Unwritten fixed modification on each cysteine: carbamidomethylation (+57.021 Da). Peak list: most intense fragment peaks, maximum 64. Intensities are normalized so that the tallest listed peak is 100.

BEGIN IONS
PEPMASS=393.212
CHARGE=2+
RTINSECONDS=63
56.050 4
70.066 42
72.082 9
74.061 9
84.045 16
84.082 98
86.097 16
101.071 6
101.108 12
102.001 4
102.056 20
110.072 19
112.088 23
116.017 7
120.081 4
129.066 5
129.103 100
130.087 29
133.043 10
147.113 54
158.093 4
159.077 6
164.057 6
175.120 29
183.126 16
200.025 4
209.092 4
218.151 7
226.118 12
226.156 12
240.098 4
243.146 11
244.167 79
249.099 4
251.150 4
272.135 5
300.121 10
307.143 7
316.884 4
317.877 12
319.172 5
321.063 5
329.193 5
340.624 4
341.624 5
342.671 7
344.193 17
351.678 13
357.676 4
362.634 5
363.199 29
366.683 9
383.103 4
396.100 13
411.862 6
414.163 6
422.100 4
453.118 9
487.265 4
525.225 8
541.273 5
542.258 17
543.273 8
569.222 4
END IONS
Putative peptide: KNPSDPK
Estimated probability: 0.75
Precursor neutral mass: 784.409 Da
Interpreted peaks: 147.11 y1, 244.17 y2, 543.27 y5, 243.15 b2, 542.26 b5, 129.10 y1-H2O, 130.09 y1-NH3, 226.16 y2-H2O, 226.12 b2-NH3, 525.23 b5-NH3, 101.11 a1, 300.12 int PSD, 414.16 int NPSD, 70.07 Imm-P, 84.08 Imm-K-NH3

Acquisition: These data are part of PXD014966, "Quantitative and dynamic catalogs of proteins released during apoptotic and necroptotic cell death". Source species: Homo sapiens. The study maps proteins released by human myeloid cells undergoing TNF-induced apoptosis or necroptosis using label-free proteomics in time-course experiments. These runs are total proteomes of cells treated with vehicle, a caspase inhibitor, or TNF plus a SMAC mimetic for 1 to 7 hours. Sample conditions: time: 1 h; method: label-free. Proteins were cut into peptides with trypsin. MS2 fragmentation method: HCD.